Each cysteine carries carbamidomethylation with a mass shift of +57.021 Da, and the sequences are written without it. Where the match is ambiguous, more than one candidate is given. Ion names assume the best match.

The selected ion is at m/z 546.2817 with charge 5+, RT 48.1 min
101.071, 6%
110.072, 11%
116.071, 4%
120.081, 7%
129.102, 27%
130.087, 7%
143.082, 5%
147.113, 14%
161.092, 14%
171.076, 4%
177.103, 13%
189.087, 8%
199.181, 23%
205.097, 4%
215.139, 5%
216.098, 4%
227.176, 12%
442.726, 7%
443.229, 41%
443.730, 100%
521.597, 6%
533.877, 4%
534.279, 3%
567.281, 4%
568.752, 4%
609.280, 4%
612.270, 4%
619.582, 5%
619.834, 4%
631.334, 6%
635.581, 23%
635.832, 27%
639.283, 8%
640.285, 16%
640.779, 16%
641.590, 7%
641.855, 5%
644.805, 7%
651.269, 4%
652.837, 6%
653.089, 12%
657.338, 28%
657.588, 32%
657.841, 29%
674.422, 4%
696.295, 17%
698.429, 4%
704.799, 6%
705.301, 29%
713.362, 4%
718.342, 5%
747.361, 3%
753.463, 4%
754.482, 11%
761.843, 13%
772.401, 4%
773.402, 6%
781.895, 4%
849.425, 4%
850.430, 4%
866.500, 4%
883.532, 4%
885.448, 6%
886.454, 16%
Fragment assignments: imm(Q) at 101.071, imm(H) at 110.072, y1-H2O at 129.102, y1-NH3 at 130.087, y1 at 147.113, a2 at 161.092, b2-H2O at 171.076, b2 at 189.087, y13^3 at 521.597, y14^3 at 567.281, y6 at 674.422, y12^2 at 713.362, y13^2 at 781.895
Assignment: TSNRPLM[Oxidation]VIHHLDECPHSQALKK - 90%
Calculated monoisotopic mass: 2726.3745 Da
Error: -0.9 ppm
Intensity explained: 16%
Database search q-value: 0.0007
Source protein: Anterior gradient protein 2 homolog (Agr2, O88312)
Position in protein: 67-89
Order not fixed by the main ion series: T1-S2, N3-I9, L12-H17, S18-K22

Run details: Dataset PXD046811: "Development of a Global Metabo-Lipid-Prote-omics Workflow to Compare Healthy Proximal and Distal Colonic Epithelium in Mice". The material is from Mus musculus. Sample details: genotype: wild type; health: healthy. Enzyme used for proteolysis: trypsin. Instrument = Q Exactive HF-X; fragmentation = HCD.